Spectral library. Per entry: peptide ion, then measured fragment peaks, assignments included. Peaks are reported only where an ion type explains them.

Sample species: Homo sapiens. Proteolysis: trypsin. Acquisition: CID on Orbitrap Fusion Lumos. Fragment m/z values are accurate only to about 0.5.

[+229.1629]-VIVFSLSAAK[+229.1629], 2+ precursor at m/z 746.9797
```text
301.3:17 = a1
329.3:46 = b1
376.3:24 = y1
414.4:9 = a2
442.4:64 = b2
443.3:2 = b2+i
447.3:36 = y2
513.5:6 = a3
518.4:31 = y3
541.5:73 = b3
542.6:2 = b3+i
587.4:3 = y4-H2O
605.5:74 = y4
660.6:8 = a4
688.6:47 = b4
718.6:31 = y5
738.1:20 = p-H2O^2
757.5:8 = b5-H2O
775.5:37 = b5
787.6:2 = y6-H2O
805.6:55 = y6
806.6:5 = y6+i
860.6:4 = a6
870.6:30 = b6-H2O
888.7:26 = b6
889.6:3 = b6+i
934.6:2 = y7-H2O
952.6:100 = y7
953.7:5 = y7+i
957.7:5 = b7-H2O
975.7:26 = b7
1028.7:22 = b8-H2O
1046.7:11 = b8
1051.7:79 = y8
1052.7:5 = y8+i
1117.8:20 = b9
1146.8:3 = y9-H2O
1164.8:79 = y9
1165.8:3 = y9+i
```
How sure: 99%

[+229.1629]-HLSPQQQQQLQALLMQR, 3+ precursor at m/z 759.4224
```text
303.2:13 = y2
367.2:6 = b1
434.3:52 = y3
435.3:11 = y3+i
461.0:11 = b6^2
480.4:7 = b2
525.1:36 = b7^2
547.3:58 = y4
548.4:21 = y4+i
567.4:33 = b3
568.4:13 = b3+i
589.2:49 = b8^2
653.1:86 = b9^2
660.4:30 = y5
679.2:11 = y11^2
709.8:73 = b10^2
731.5:34 = y6
742.9:15 = y12^2
773.4:18 = b11^2
792.6:11 = b5
809.3:100 = b12^2
855.9:32 = y14^2
859.6:35 = y7
860.5:24 = y7+i
865.5:24 = b13^2
902.5:6 = b6-H2O
920.6:15 = b6
955.6:11 = y16^2
972.6:27 = y8
987.9:36 = b15^2
1048.5:9 = b7
1100.7:19 = y9
1101.7:17 = y9+i
1176.7:8 = b8
1228.7:11 = y10
```
How sure: 99%

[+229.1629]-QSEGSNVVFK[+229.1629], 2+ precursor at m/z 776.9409
```text
330.3:11 = a1
358.3:33 = b1
376.3:40 = y1
417.3:5 = a2
445.3:12 = b2
523.4:88 = y2
546.4:10 = a3
556.3:6 = b3-H2O
574.4:49 = b3
622.5:58 = y3
631.4:11 = b4
690.5:5 = a5
718.4:13 = b5
721.6:23 = y4
768.3:100 = p-H2O^2
804.5:4 = a6
818.5:4 = y5-NH3
832.5:36 = b6
833.4:4 = b6+i
835.7:15 = y5
903.5:24 = a7
922.6:14 = y6
931.6:62 = b7
961.6:3 = y7-H2O
979.7:75 = y7
980.7:3 = y7+i
1002.6:4 = a8
1013.6:3 = b8-NH3
1030.7:82 = b8
1031.7:4 = b8+i
1090.7:5 = y8-H2O
1108.7:19 = y8
1149.7:6 = a9
1160.6:3 = b9-NH3
1177.7:48 = b9
1178.6:7 = b9+i
1195.7:96 = y9
1196.6:6 = y9+i
```
How sure: 99%

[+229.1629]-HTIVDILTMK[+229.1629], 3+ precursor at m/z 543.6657
```text
304.8:4 = y3^2
340.8:2 = b4^2
361.4:3 = y4^2
376.4:59 = y1
377.3:3 = y1+i
398.4:29 = b5^2
408.9:10 = y5-H2O^2
454.9:79 = b6^2
466.4:2 = y6-H2O^2
507.4:52 = y2
508.4:3 = y2+i
511.5:100 = b7^2
516.0:3 = y7-H2O^2
537.7:48 = p-H2O^3
552.9:59 = b8-H2O^2
562.0:59 = b8^2
590.4:3 = y3-H2O
608.5:71 = y3
609.5:6 = y3+i
618.5:64 = b9-H2O^2
627.5:12 = b9^2
680.5:4 = b4
703.5:8 = y4-H2O
721.6:13 = y4
722.6:2 = y4+i
795.5:12 = b5
796.5:2 = b5+i
908.7:10 = b6
909.6:1 = b6+i
1021.7:3 = b7
```
How sure: 99%

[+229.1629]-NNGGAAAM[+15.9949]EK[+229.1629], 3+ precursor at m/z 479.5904
```text
326.7:60 = y3^2
357.6:80 = b6^2
362.2:56 = y4^2
376.4:73 = y1
377.3:3 = y1+i
393.3:100 = b7^2
397.8:22 = y5^2
458.3:70 = b2
459.3:13 = b2+i
461.8:20 = y7^2
466.8:83 = b8^2
473.6:19 = p-H2O^3
505.3:73 = y2
506.4:4 = y2+i
531.3:49 = b9^2
572.3:6 = b4
643.4:37 = b5
644.4:3 = b5+i
652.4:59 = y3
653.3:4 = y3+i
714.4:58 = b6
723.5:14 = y4
785.5:41 = b7
```
How sure: 99%